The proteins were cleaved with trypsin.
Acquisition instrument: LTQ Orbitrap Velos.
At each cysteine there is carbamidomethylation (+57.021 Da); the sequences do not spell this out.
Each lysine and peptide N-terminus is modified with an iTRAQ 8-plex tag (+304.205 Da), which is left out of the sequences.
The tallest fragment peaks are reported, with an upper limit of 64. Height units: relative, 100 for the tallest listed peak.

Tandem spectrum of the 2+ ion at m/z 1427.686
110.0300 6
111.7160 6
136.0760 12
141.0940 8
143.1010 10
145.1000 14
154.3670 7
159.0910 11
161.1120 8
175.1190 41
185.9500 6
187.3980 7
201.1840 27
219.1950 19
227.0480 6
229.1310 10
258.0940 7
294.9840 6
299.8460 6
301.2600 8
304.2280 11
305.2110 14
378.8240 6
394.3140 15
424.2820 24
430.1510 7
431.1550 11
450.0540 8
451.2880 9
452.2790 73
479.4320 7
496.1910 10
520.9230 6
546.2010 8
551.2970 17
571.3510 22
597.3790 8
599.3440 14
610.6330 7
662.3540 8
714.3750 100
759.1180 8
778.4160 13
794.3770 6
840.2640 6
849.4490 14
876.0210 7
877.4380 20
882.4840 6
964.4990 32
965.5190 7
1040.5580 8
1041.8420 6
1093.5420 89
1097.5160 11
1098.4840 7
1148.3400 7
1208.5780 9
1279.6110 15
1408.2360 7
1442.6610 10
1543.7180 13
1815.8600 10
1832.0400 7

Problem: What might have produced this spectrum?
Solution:
  FFDYYGTLTYADEWVQSAFAR	almost certain

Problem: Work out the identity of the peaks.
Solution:
ion	m/z
immonium Y	136.0760
immonium W	159.0910
y1+	175.1190
y2-NH3+	229.1310
intact tag	305.2110
a1+	424.2820
int DEW	431.1550
b1+	452.2790
y5+	551.2970
a2+	571.3510
b2+	599.3440
b3+	714.3750
y7+	778.4160
a4+	849.4490
b4+	877.4380
y8+	964.4990
y9+	1093.5420
b6+	1097.5160
y10+	1208.5780
y11+	1279.6110
y12+	1442.6610
y13+	1543.7180

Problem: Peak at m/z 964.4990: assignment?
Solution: The peak at m/z 964.4990 comes from y8+, that is, the last 8 residues (WVQSAFAR), charge 1+.

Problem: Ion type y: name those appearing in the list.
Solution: y1, y5, y7, y8, y9, y10, y11, y12 and y13.

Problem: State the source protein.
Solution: Uncharacterized protein (PTTT1_LOCUS39312, A0A8J9TIT4), residues 169 to 189.

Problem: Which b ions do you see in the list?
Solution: b1, b2, b3, b4 and b6.